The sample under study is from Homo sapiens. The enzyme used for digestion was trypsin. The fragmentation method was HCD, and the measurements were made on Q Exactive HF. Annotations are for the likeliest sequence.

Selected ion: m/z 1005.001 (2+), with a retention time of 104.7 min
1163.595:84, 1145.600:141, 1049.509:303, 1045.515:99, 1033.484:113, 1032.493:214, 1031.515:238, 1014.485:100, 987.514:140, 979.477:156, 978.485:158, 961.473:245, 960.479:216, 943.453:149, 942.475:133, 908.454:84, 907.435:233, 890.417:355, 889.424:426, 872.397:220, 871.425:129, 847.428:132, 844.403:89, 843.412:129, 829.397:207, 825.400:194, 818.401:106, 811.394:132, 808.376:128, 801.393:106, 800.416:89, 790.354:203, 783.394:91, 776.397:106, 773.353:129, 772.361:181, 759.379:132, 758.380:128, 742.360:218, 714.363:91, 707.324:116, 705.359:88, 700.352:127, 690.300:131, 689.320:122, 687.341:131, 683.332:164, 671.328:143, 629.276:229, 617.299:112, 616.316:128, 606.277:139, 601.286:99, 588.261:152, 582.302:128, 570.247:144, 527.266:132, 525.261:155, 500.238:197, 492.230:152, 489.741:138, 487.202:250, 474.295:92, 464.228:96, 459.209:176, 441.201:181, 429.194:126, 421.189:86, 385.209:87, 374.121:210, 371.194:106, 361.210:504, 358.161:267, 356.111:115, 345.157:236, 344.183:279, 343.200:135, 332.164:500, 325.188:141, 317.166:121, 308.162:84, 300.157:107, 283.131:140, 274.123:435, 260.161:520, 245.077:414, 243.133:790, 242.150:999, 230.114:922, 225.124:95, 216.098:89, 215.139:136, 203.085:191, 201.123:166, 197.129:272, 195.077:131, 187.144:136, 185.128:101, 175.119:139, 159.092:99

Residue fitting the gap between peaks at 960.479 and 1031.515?
A residue mass of 71.037, that of alanine (A), matches the observed gap of 71.036.

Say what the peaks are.
- y2, 260.161
- y3, 361.210
- y4, 474.295
- y8, 960.479
- y9, 1031.515
- b2, 203.085
- b3, 274.123
- b4, 345.157
- b5, 492.230
- b6, 606.277
- b7, 707.324
- b8, 808.376
- b9, 907.435
- b10, 978.485
- b11, 1049.509
- y2-H2O, 242.150
- y2-NH3, 243.133
- y3-H2O, 343.200
- y3-NH3, 344.183
- y6-H2O, 700.352
- y7-H2O, 829.397
- y8-H2O, 942.475
- y8-NH3, 943.453
- y9-NH3, 1014.485
- b6-H2O, 588.261
- b7-H2O, 689.320
- b7-NH3, 690.300
- b8-H2O, 790.354
- b9-H2O, 889.424
- b9-NH3, 890.417
- b11-NH3, 1032.493
- a4, 317.166
- int EDE-H2O, 356.111
- int LED, 358.161
- int EDE, 374.121
- int AALE, 385.209
- int DELT, 459.209
- int LEDE, 487.202

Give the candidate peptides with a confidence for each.
1) MAAAFNTTVAALEDELTQL [near certain]

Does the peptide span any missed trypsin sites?
None present.

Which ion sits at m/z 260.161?
Identity of m/z 260.161: y2 - the last 2 residues (QL), charge 1+.

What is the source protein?
COP9 signalosome complex subunit 1 (GPS1, Q13098), residues 389 to 407.

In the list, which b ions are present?
b2, b3, b4, b5, b6, b7, b8, b9, b10 and b11.